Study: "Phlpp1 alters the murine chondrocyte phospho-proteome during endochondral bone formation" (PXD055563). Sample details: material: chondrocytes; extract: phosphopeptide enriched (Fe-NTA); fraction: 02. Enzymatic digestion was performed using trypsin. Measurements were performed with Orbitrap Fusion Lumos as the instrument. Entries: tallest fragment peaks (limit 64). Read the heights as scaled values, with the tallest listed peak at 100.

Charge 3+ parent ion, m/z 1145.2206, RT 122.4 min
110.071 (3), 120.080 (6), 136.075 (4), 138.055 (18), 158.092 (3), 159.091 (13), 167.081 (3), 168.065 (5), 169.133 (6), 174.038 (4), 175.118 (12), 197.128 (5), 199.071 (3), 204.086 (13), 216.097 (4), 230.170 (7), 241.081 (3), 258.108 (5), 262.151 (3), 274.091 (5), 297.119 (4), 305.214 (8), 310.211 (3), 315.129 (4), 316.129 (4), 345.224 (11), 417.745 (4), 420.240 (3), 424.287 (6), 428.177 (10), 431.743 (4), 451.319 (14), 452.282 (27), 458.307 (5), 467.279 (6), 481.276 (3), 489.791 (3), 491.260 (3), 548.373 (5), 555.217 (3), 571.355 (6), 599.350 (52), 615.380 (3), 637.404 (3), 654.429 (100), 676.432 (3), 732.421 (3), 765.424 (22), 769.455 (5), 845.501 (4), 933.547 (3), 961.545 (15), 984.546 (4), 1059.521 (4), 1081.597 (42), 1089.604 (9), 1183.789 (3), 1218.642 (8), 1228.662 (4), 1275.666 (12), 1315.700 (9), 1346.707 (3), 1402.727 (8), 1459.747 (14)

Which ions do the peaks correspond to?
175.118 = y1+, 345.224 = y3+, 458.307 = y4+, 654.429 = y6+, 769.455 = y7+, 984.546 = y9+, 1081.597 = y10+, 1228.662 = y11+, 1315.700 = y12+, 1402.727 = y13+, 1459.747 = y14+, 452.282 = b1+, 599.350 = b2+, 1059.521 = b6+, 158.092 = y1-NH3+, 637.404 = y6-NH3+, 765.424 = b4-H3PO4+, 961.545 = b6-H3PO4+, 1089.604 = b7-H3PO4+, 1218.642 = b8-H3PO4+, 1275.666 = b9-H3PO4+, 1346.707 = b10-H3PO4+, 424.287 = a1+, 571.355 = a2+, 169.133 = PV-CO internal, 197.128 = PV internal, 216.097 = SQ internal, 258.108 = QE internal, 297.119 = QEG-H2O internal, 310.211 = PVL internal, 315.129 = QEG internal, 316.129 = WE internal, 428.177 = PSQD internal, 120.080 = immonium F, 159.091 = immonium W, 305.214 = intact tag

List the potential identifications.
[TMTpro]-FFPS[Phospho]PVQEGAWESQGSSFPSQDPVLGLR (0.99)

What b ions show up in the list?
b1, b2 and b6.

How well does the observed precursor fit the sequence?
The calculated m/z is 1145.2190, so the error is +1.4 ppm.

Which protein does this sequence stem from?
Zinc finger protein 746 (Znf746, Q3U133), residues 320 to 347; the same sequence is also encoded elsewhere (other genes: 1).

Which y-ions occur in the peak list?
y1, y3, y4, y6, y7, y9, y10, y11, y12, y13 and y14.